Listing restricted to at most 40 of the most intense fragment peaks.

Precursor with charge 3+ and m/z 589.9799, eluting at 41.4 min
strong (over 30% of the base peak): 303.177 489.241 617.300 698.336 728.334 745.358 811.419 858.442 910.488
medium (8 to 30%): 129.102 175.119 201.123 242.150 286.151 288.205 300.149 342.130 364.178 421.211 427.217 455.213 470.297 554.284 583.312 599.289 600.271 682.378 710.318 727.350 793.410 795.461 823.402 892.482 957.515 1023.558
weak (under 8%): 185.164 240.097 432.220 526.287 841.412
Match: DLKPEN[Deamidated]IVLQQGEQR
Match probability: 99%
Calculated monoisotopic mass: 1766.9163 Da | Precursor mass error: +0.9 ppm | Backbone bonds with an ion: 10 of 14 | Source protein: Inhibitor of nuclear factor kappa-B kinase subunit beta (IKBKB, O14920) | Measured neutral mass: 1766.918 Da | Residues whose order the peaks leave open: D1-E5
Peak assignments: y1+ at 175.119; a2+ at 201.123; internal LQ at 242.150; y2-NH3+ at 286.151; y5-H2O++ at 300.149; y2+ at 303.177; internal PEN[Deamidated] at 342.130; y6-H2O++ at 364.178; y7-NH3++ at 421.211; y3+ at 432.220; internal PEN[Deamidated]I at 455.213; y4+ at 489.241; internal PEN[Deamidated]IV at 554.284; b5+ at 583.312; y5-H2O+ at 599.289; y5-NH3+ at 600.271; y5+ at 617.300; b6+ at 698.336; y6-H2O+ at 727.350; y6-NH3+ at 728.334; y6+ at 745.358; b7-H2O+ at 793.410; b7+ at 811.419; y7-NH3+ at 841.412; y7+ at 858.442; b8-H2O+ at 892.482; b8+ at 910.488; y8+ at 957.515

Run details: Organism: Homo sapiens. Enzyme: trypsin. Fragmented by HCD.